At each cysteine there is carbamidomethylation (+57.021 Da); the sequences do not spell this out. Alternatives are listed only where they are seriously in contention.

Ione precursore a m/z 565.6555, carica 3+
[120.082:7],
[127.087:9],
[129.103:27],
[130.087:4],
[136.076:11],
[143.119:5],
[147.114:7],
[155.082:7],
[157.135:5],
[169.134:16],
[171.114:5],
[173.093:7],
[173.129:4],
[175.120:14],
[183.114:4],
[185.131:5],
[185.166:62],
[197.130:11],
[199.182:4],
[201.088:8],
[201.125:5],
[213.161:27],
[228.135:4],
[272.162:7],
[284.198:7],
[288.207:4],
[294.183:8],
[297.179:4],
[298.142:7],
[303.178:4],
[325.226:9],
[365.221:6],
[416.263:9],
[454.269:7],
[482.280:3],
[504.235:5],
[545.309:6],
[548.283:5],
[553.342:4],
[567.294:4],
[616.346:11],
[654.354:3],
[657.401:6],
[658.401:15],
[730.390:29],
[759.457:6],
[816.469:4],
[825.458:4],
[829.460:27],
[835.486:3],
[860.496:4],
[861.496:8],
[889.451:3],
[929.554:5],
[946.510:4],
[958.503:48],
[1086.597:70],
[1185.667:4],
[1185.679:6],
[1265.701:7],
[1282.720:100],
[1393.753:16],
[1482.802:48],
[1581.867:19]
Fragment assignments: 175.12 is y1; 303.18 is y2; 416.26 is y3; 545.31 is y4; 616.35 is y5; 730.39 is y6; 829.46 is y7; 958.50 is y8; 1086.60 is y9; 1185.67 is y10; 1282.72 is y11; 1482.80 is y13; 1581.87 is y14; 213.16 is b2; 284.20 is b3; 1265.70 is y11-NH3; 1393.75 is y12-H2O; 185.17 is a2; 143.12 is internal-VA-CO; 169.13 is internal-PV-CO; 171.11 is internal-VA; 173.09 is internal-AE-CO; 197.13 is internal-PV; 201.09 is internal-AE; 298.14 is internal-AEP; 325.23 is internal-PVK; 454.27 is internal-EPVK; 553.34 is internal-PVKEV
Sequence: IVAEPVKEVNAEIQR
P(correct): 99%
PTMs: none
Molecular formula: C74H127N21O24
Calculated mass: 1693.9363 Da
Bonds covered: 14 of 14
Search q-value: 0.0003
Source protein: Peptide deformylase (def, A0AB37VI67)
Taxon: Enterobacter cloacae

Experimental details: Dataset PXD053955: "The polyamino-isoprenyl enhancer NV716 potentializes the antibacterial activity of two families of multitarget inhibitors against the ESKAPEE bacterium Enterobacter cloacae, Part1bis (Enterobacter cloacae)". The sample under study is from Enterobacter cloacae. Sample details: strain: ATCC 23355; material: cell lysate; extract: streptavidin enrichment of click-labelled proteins. Protein digestion was performed with trypsin. Acquired on Q Exactive Plus. These are deconvoluted peaks, so an ion of higher charge, the precursor included, can appear at its 1+ m/z.